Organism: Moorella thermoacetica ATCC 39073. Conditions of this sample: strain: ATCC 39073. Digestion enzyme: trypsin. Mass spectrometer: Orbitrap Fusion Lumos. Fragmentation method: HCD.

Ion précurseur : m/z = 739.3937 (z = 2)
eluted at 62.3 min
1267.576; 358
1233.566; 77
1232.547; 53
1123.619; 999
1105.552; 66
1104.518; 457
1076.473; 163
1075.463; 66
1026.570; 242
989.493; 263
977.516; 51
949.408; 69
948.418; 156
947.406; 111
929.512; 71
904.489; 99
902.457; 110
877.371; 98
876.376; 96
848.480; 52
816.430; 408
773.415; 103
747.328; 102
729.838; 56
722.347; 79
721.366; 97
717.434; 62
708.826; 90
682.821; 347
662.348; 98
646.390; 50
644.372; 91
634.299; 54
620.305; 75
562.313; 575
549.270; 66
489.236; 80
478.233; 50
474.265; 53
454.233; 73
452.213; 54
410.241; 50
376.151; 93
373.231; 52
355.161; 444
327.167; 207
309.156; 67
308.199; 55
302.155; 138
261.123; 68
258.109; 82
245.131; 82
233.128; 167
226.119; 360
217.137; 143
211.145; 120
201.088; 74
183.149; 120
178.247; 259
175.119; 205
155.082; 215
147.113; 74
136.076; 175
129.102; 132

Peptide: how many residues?
15 residues.

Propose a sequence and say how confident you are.
PGAEPPLPVAAAMEK, probability 99%

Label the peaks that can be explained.
147.11 → y1
478.23 → y4
620.31 → y6
816.43 → y8
1026.57 → y10
1123.62 → y11
562.31 → y11^2
155.08 → b2
226.12 → b3
355.16 → b4
452.21 → b5
549.27 → b6
662.35 → b7
929.51 → b10
129.10 → y1-18
327.17 → a4
258.11 → int. GAE
308.20 → int. PPL
410.24 → int. PVAAA